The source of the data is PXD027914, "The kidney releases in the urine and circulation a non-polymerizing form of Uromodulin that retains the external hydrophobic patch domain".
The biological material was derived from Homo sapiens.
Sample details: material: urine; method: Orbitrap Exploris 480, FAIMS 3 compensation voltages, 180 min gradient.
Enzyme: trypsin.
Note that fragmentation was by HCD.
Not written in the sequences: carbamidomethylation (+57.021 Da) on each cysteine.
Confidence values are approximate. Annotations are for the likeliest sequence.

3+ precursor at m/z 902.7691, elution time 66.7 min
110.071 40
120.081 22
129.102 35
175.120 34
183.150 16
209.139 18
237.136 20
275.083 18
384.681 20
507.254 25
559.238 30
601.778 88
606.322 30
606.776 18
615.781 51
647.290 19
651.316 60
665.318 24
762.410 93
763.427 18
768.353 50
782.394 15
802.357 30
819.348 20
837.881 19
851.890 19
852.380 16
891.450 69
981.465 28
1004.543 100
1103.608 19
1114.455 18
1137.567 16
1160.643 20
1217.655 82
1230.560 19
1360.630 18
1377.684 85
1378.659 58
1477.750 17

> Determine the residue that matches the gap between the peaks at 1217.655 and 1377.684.
The gap amounts to 160.029; the matching residue is cysteine (C) with carbamidomethylation at residue mass 160.031.

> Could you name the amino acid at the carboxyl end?
Arginine, R.

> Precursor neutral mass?
2705.285 Da [(m/z − 1.00728) × 3].

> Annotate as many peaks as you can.
175.120 [y1] | 507.254 [y5] | 606.322 [y6] | 762.410 [y8] | 891.450 [y9] | 1004.543 [y10] | 1103.608 [y11] | 1160.643 [y12] | 1217.655 [y13] | 1377.684 [y14] | 647.290 [b5] | 819.348 [b7] | 559.238 [b11^2] | 1230.560 [b12] | 615.781 [b12^2] | 665.318 [b13^2] | 802.357 [b16^2] | 851.890 [b17^2] | 606.776 [b12-H2O^2] | 275.083 [int. CGG]

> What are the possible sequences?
{"RDSCKGDSGGPLVCGGVLEGVVTSGSR": "firm, 99%"}

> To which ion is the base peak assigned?
m/z 1004.543: y10, the last 10 residues (LEGVVTSGSR), charge 1+.

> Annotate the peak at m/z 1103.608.
Peak at m/z 1103.608, assigned y11: the last 11 residues (VLEGVVTSGSR), charge 1+.

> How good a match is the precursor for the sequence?
Theory gives m/z 902.7693; the error is then -0.2 ppm.

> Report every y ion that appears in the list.
y1, y5, y6, y8, y9, y10, y11, y12, y13 and y14.